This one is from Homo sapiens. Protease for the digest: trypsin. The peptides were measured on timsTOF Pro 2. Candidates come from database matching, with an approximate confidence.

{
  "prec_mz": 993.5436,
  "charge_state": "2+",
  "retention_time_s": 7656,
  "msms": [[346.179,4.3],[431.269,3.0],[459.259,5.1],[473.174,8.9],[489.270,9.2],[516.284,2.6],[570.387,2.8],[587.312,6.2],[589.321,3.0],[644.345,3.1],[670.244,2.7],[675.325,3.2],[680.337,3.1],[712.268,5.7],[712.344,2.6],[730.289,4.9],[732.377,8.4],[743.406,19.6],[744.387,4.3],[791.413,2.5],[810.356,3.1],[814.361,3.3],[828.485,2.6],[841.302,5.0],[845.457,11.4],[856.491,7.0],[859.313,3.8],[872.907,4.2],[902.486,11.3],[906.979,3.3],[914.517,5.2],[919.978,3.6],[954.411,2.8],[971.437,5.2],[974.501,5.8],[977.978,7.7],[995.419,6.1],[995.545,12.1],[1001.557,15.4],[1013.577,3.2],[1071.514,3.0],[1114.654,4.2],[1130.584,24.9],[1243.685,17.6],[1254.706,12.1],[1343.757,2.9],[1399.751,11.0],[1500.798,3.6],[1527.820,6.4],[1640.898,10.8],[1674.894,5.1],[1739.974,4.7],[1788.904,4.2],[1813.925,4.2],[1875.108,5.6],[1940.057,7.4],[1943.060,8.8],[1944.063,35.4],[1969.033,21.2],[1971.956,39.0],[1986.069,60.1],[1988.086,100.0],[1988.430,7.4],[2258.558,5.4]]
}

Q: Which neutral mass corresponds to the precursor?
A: M = (m/z − 1.00728) × 2 = 1985.073 Da.

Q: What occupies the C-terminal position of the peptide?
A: It is arginine (R).

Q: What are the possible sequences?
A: M(ox)VVIGAGVIGVELGSVWQR [high]

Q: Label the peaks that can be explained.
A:
346.179 b3
431.269 a4
459.259 b4
516.284 b5
587.312 b6
644.345 b7
732.377 y6
743.406 b8
845.457 y7
856.491 b9
974.501 y8
1130.584 y10
1243.685 y11
1254.706 b13
1399.751 y13
1527.820 y15
1640.898 y16
1739.974 y17
1986.069 p

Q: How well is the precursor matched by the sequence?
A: The expected m/z is 993.5457, making the error -2.1 ppm.

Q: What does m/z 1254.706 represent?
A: The peak at m/z 1254.706 comes from b13, that is, the first 13 residues (MVVIGAGVIGVEL), charge 1+.

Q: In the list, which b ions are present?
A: b3, b4, b5, b6, b7, b8, b9 and b13.

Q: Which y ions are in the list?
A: y6, y7, y8, y10, y11, y13, y15, y16 and y17.